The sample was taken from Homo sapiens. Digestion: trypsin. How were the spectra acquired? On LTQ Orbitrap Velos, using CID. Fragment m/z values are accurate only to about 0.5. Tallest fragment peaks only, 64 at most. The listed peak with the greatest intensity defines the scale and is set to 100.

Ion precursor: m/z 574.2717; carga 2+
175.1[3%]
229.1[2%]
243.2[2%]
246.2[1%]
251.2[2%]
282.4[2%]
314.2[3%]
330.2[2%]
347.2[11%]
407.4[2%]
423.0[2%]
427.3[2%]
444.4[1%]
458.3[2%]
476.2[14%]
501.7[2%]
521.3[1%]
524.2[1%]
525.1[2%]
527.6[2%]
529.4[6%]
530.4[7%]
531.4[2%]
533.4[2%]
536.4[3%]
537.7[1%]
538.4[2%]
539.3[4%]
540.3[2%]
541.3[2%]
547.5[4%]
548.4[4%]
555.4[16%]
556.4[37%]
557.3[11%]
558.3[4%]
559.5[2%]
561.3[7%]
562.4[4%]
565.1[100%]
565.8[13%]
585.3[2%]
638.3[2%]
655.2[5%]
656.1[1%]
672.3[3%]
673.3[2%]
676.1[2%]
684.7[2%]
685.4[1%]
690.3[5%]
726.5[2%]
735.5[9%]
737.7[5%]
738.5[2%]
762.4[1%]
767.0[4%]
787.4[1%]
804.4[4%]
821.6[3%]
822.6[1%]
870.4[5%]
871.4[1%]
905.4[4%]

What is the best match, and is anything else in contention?
QNTNDVETAR
Assignment confidence: very high

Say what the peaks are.
565.1 = p-H2O++, 476.2 = y4+, 347.2 = y3+, 690.3 = y6+, 905.4 = y8+, 804.4 = y7+, 175.1 = y1+

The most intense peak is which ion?
The peak at m/z 565.1 is p-H2O++: the whole peptide after loss of water.

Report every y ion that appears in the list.
y1, y3, y4, y6, y7 and y8.

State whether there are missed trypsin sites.
None were missed.